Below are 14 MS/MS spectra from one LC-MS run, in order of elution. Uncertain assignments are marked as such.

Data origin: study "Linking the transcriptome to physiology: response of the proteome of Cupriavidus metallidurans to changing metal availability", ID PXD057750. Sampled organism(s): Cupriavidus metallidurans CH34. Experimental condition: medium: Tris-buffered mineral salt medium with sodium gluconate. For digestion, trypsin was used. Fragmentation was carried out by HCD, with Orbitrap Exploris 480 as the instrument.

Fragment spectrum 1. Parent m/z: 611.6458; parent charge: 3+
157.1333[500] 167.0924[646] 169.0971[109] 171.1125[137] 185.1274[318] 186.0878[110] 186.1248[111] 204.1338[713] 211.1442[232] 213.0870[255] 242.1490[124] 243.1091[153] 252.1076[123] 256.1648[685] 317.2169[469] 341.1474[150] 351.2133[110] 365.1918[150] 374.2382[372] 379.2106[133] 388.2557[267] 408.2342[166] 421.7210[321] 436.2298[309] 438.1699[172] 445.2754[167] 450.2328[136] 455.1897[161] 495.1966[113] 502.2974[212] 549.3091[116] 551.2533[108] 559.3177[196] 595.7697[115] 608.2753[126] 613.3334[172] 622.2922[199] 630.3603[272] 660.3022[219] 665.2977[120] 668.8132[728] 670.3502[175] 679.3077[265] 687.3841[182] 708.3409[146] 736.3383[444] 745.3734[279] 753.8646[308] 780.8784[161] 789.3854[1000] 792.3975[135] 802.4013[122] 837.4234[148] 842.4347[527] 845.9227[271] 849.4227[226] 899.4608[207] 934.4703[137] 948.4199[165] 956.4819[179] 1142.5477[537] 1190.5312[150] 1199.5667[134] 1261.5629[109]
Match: not identified
Precursor neutral mass: 1831.916 Da

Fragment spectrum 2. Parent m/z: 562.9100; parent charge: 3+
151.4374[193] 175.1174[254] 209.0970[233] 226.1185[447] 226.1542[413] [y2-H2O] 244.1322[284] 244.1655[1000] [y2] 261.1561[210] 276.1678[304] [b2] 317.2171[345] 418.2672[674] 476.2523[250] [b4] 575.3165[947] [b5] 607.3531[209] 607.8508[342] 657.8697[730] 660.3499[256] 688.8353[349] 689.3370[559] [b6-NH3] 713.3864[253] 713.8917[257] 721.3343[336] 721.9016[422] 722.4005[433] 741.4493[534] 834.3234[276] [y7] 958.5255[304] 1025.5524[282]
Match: KFEAVMM[Oxidation]DDAC[Carbamidomethyl]EPK (confidence 55%) / KFEAVM[Oxidation]MDDAC[Carbamidomethyl]EPK (confidence 25%)
Precursor neutral mass: 1685.708 Da

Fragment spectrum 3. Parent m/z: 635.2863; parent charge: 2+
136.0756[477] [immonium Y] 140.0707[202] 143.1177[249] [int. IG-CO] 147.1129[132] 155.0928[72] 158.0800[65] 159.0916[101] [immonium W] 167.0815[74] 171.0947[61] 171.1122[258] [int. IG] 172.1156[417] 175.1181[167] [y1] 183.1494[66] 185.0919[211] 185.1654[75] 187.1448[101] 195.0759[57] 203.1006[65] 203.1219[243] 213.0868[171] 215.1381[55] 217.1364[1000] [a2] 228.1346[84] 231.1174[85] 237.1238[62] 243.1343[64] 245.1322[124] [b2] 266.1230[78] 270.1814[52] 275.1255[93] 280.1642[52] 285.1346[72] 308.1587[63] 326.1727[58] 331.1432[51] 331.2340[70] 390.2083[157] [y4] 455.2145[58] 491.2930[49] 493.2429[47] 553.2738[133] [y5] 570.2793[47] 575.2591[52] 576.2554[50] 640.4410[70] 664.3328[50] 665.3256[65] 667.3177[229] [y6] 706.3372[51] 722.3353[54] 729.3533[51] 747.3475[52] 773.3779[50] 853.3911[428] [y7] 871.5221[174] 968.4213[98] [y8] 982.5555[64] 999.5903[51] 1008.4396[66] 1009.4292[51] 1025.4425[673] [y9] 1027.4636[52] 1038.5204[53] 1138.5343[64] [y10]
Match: MIGN[Deamidated]WNYGTGR (confidence 99%)
Matched intensity: 50%; Backbone bonds with an ion: 8 of 10; Precursor neutral mass: 1268.558 Da

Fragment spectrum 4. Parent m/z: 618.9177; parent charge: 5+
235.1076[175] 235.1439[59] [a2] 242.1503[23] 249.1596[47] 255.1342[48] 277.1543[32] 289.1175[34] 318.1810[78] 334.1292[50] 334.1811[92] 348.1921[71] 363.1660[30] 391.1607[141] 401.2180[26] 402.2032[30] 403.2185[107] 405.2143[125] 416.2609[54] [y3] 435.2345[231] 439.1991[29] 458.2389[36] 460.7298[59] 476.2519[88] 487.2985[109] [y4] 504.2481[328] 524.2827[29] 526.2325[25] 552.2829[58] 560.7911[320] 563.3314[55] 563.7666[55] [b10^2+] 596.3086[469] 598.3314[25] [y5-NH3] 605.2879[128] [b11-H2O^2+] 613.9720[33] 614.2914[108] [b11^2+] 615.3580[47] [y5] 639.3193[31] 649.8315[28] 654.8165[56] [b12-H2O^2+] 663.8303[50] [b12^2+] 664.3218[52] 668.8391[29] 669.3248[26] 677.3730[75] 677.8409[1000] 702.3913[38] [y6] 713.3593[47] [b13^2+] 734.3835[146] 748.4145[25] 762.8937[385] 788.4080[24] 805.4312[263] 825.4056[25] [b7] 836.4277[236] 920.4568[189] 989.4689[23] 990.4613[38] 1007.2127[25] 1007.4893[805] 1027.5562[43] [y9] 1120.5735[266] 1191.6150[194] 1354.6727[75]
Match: YVDGRPHSVDTVVLSTQ[Deamidated]HAPDISQAQIR (confidence 80%)
Precursor neutral mass: 3089.552 Da

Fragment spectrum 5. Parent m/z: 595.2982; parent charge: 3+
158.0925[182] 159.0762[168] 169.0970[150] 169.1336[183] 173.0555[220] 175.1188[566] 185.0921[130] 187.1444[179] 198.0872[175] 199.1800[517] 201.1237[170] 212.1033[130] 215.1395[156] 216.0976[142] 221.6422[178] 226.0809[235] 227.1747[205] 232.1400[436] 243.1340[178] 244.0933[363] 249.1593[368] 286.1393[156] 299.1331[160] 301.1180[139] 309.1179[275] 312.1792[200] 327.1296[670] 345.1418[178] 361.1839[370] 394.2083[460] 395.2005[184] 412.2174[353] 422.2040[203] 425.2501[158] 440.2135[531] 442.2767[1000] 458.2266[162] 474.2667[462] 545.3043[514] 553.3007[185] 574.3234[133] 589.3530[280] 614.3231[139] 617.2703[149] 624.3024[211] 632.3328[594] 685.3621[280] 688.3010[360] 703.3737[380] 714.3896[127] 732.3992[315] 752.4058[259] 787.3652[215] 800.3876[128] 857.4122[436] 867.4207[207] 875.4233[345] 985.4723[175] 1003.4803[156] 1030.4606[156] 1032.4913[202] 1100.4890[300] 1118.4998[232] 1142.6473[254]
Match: unknown
Precursor neutral mass: 1782.873 Da

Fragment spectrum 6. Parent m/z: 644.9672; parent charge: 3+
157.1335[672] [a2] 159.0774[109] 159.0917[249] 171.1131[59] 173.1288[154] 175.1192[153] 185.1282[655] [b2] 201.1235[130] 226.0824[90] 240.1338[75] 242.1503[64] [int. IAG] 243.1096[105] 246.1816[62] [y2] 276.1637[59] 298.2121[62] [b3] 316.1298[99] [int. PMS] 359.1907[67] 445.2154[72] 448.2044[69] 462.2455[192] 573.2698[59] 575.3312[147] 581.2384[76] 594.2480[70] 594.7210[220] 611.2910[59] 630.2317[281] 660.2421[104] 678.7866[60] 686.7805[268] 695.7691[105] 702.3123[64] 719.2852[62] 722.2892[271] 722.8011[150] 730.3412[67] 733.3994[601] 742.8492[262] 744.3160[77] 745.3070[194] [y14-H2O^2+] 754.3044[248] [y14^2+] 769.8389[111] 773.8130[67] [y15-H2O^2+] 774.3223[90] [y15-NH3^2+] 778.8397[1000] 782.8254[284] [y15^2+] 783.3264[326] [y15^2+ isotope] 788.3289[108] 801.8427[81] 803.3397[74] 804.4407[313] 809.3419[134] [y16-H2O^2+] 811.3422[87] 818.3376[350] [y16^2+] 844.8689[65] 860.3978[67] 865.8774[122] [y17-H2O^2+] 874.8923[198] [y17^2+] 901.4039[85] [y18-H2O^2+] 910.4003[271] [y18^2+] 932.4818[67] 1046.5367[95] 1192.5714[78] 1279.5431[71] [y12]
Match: IAIAGPMSGSVAQYGDMVK, carrying a calcium ion in place of two protons (+37.947 Da) at an undetermined site (confidence 40%)
Precursor neutral mass: 1931.880 Da

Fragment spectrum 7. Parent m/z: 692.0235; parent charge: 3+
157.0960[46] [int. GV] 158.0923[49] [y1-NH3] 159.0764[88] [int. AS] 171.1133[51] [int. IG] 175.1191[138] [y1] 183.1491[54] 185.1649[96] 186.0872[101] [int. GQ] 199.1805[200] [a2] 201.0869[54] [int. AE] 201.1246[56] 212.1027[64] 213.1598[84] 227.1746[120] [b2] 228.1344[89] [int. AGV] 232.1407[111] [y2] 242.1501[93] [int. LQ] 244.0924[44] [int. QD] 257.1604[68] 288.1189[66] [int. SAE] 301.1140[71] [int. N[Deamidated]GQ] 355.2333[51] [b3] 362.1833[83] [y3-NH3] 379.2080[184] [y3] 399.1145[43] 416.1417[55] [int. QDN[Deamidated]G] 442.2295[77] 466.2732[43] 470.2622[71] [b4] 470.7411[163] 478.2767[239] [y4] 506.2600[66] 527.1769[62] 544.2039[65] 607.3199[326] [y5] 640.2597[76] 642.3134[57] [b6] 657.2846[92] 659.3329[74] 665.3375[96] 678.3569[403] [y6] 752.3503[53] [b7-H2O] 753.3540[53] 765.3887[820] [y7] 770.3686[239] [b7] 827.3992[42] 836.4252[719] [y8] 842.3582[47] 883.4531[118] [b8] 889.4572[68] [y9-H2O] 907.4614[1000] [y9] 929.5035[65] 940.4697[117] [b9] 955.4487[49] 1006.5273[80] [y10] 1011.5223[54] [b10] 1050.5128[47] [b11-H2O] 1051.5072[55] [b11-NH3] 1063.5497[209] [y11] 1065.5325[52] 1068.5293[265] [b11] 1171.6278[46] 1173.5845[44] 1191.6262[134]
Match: LLQDN[Deamidated]GQIGAGVAASAEVFGR (confidence 95%)
Matched intensity: 79%; Backbone bonds with an ion: 18 of 20; Precursor neutral mass: 2073.049 Da

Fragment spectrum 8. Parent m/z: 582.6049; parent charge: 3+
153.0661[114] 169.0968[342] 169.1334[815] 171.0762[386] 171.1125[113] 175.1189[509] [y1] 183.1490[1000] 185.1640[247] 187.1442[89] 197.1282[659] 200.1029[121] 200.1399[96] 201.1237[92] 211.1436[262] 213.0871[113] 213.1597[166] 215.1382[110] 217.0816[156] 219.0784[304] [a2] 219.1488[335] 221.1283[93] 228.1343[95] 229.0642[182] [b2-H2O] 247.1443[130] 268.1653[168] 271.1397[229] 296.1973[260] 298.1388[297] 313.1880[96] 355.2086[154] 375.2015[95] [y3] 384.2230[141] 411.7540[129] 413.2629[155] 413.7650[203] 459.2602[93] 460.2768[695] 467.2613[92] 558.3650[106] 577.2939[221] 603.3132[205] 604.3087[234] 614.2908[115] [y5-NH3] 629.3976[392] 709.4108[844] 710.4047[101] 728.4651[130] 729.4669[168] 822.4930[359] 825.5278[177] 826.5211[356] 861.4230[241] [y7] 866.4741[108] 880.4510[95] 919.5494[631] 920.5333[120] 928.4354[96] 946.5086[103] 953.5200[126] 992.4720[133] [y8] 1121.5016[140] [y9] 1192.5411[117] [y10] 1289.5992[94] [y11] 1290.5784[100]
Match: DMPIPAEMFT[Dehydrated]QQAER (confidence 40%)
Precursor neutral mass: 1744.793 Da

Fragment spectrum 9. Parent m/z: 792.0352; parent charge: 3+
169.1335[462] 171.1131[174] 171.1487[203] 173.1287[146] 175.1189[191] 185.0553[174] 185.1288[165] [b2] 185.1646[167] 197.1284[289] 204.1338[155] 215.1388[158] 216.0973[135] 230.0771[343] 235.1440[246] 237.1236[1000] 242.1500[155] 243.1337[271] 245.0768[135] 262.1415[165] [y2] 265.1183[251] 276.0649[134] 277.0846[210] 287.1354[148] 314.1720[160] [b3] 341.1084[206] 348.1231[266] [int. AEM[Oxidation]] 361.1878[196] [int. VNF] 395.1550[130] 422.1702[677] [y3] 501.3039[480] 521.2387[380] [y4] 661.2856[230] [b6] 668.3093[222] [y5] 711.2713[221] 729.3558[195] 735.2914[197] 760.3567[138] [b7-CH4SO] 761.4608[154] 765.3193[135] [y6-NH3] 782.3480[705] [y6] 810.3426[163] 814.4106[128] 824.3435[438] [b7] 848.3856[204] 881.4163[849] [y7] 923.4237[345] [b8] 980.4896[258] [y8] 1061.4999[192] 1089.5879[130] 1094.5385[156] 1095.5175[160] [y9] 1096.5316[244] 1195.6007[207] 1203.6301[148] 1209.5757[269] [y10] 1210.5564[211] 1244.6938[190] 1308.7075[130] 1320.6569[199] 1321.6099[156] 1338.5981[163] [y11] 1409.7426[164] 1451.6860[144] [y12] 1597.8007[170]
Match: LAEM[Oxidation]EAYVLENN[Deamidated]VVNFVC[Carbamidomethyl]DK (confidence 70%) / LAEM[Oxidation]EAYVLEN[Deamidated]NVVNFVC[Carbamidomethyl]DK (confidence 30%)
Precursor neutral mass: 2373.084 Da

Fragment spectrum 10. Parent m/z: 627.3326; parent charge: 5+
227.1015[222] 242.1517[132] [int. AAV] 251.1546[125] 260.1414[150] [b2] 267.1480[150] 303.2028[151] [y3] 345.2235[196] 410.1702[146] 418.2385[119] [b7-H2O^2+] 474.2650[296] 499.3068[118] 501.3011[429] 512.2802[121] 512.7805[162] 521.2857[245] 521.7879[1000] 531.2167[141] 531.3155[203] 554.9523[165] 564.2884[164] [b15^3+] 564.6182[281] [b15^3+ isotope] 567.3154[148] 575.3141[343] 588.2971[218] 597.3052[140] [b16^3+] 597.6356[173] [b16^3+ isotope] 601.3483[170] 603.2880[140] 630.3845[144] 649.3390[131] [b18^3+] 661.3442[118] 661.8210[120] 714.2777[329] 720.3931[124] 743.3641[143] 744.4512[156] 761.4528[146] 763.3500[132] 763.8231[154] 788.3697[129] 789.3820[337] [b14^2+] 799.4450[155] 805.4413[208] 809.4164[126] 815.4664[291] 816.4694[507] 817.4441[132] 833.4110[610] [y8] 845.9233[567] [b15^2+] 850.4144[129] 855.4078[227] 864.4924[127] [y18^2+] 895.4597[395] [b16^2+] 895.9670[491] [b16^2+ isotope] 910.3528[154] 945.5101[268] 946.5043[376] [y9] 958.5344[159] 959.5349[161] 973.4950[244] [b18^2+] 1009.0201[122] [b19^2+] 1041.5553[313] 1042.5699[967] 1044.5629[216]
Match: MKIPVFHDDQHGTAIVVGAAVIN[Deamidated]GMQVVGK (confidence 55%) / MKIPVFHDDQHGTAIVVGAAVINGMQ[Deamidated]VVGK (confidence 35%)
Precursor neutral mass: 3131.627 Da

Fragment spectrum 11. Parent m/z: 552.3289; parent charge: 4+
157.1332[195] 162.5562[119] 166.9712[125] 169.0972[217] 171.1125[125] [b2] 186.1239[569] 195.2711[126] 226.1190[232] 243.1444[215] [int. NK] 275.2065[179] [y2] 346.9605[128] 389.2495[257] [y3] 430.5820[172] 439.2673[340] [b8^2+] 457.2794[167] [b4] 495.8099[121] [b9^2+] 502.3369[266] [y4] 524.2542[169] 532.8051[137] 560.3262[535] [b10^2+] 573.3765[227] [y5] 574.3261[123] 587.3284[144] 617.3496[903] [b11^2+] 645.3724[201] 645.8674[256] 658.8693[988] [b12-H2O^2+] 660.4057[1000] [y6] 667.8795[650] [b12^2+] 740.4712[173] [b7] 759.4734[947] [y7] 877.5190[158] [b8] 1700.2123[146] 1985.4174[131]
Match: AVK[Carbamidomethyl]TVLAHLENTIVSALNKK (confidence 65%) / [Carbamidomethyl]-AVKTVLAHLENTIVSALNKK (confidence 5%)
Precursor neutral mass: 2205.286 Da

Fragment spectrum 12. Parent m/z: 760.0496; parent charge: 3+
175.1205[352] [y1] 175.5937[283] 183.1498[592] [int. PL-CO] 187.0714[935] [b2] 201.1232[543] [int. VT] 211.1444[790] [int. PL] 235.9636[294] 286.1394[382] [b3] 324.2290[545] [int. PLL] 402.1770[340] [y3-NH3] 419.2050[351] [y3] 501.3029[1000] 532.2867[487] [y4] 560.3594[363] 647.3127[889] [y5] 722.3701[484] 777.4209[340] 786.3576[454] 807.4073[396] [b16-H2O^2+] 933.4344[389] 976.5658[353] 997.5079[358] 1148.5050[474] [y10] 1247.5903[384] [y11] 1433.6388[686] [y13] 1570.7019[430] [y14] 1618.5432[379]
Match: EGVPLLVHGEVTDGDIDIFD[Dehydrated]R (confidence 85%)
Matched intensity: 65%; Backbone bonds with an ion: 10 of 20; Precursor neutral mass: 2277.127 Da

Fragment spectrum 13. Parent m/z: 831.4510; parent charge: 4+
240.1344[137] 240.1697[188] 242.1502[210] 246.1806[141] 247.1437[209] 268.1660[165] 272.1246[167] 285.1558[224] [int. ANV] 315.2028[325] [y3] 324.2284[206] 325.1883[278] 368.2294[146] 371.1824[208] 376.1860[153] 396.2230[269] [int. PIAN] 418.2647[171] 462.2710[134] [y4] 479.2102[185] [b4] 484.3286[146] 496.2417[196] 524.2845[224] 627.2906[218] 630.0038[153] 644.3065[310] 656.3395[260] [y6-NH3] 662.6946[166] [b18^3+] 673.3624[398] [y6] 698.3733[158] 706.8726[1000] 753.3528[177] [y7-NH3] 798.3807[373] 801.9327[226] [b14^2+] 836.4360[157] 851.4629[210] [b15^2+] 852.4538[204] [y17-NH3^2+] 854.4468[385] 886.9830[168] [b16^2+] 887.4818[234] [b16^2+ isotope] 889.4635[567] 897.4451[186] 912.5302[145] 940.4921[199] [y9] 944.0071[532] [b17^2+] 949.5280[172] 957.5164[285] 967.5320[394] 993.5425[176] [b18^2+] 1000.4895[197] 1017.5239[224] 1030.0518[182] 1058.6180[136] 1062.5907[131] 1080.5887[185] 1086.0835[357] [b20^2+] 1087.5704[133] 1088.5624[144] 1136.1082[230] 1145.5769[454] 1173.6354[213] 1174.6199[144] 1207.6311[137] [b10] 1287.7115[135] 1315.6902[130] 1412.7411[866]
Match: LSYDPIKDFKPIANVANVANVIAVN[Ammonia-loss]PNFPAK (confidence 35%)
Precursor neutral mass: 3321.775 Da

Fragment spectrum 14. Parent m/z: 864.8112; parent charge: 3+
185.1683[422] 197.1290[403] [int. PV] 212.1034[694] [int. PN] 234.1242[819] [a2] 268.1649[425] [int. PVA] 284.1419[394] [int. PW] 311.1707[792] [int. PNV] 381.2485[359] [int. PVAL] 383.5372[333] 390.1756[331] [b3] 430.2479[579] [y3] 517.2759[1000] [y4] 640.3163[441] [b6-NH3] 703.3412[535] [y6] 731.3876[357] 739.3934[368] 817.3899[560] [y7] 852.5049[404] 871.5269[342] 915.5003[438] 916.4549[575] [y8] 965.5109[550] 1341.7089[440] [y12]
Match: NFQPVALIGTLPNVLVVNAN[Deamidated]SPWK (confidence 85%) / NFQPVALIGTLPNVLVVN[Deamidated]ANSPWK (confidence 5%)
Matched intensity: 72%; Backbone bonds with an ion: 7 of 23; Precursor neutral mass: 2591.412 Da